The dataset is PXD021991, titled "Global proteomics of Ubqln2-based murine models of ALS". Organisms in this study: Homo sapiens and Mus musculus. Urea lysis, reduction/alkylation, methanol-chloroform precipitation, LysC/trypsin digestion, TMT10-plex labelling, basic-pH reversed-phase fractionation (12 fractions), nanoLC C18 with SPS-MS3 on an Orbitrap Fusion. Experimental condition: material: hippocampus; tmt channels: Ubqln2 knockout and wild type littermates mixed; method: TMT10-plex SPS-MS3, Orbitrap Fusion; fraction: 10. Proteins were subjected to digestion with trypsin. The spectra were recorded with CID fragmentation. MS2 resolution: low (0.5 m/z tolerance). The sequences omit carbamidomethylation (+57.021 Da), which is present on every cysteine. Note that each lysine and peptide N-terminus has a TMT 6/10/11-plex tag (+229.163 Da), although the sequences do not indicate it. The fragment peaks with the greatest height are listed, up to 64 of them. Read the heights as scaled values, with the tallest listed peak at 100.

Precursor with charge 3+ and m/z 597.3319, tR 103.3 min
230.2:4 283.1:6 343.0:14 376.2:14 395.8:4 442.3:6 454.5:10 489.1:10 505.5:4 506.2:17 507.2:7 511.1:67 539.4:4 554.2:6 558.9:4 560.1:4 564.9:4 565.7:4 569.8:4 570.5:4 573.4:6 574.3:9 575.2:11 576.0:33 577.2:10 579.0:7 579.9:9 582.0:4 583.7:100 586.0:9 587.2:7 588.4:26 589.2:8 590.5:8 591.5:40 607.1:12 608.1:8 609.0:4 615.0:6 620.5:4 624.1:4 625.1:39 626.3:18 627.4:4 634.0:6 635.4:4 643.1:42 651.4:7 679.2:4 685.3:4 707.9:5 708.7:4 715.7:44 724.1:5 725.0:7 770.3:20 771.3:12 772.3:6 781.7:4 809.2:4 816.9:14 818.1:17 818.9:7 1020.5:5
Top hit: GPGLAPGQIYTYPAR (toss-up, 50%); else GPGLAPGQLYTYPAR (toss-up, 50%)
The I/L forms fit the peaks equally well.
Precursor neutral mass: 1788.974 Da
Annotated peaks, assuming the first: y3 (343.0), y5 (607.1), y6 (770.3), y7^2+ (442.3), b4 (554.2), b5 (625.1), b8^2+ (454.5), b9 (1020.5), b9^2+ (511.1), b11^2+ (643.1), y4-NH3 (489.1), y10-H2O^2+ (574.3), y4 or y8^2+ (506.2), parent-H2O^3+ (591.5), b5 isotope (626.3), y6 isotope (771.3)